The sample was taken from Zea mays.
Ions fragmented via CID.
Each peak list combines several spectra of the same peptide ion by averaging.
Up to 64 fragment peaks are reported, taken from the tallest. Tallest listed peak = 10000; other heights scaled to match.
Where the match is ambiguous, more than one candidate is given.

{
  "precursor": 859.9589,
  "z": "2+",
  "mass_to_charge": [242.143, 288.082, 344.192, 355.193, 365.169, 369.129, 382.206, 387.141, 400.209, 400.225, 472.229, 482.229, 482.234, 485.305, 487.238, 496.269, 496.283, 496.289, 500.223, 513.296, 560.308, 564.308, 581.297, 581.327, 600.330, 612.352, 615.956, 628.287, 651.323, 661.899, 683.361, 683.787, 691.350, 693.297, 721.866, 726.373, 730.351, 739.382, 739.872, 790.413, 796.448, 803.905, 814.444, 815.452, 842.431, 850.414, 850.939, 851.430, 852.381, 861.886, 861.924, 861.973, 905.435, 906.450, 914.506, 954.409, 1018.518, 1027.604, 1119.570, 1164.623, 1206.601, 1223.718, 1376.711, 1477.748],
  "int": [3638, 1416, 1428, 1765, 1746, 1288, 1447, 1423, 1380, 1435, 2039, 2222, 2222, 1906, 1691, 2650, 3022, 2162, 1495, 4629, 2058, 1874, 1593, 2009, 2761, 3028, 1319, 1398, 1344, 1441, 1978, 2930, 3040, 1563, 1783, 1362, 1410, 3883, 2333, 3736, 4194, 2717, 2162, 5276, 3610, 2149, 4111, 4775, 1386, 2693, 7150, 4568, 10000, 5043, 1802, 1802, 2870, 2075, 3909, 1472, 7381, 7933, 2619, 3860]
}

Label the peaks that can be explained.
| m/z | ion |
|---|---|
| 905.435 | y8 |
| 1206.601 | y11 |
| 906.450 | y8 M+1 |
| 851.430 | precursor-17(2+) |
| 513.296 | b5 |
| 796.448 | b8-18 |
| 850.939 | precursor-18(2+) |
| 1119.570 | y10 |
| 739.382 | y14(2+) |
| 1477.748 | y14 |
| 790.413 | y7 |
| 242.143 | b2 |
| 691.350 | y6 |
| 496.283 | b5-17 |
| 1018.518 | y9 |
| 600.330 | b6 |
| 1376.711 | y13 |
| 739.872 | y14(2+) M+1 |
| 814.444 | b8 |
| 560.308 | y5 |
| 683.361 | b7-18 |
| 485.305 | a5 |
| 382.206 | b4-18 |
| 400.209 | b4 |

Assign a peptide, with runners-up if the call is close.
IQTGISTIDVMNSIAR
Estimated confidence: 0.99
Lower-ranked matches: -

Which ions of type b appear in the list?
b2, b4, b5, b6 and b8.

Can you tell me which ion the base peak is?
It is y8 at m/z 905.435: the last 8 residues (DVMNSIAR), charge 1+.

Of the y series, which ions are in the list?
y5, y6, y7, y8, y9, y10, y11, y13 and y14.

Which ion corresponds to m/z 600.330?
The peak at m/z 600.330 is b6: the first 6 residues (IQTGIS), charge 1+.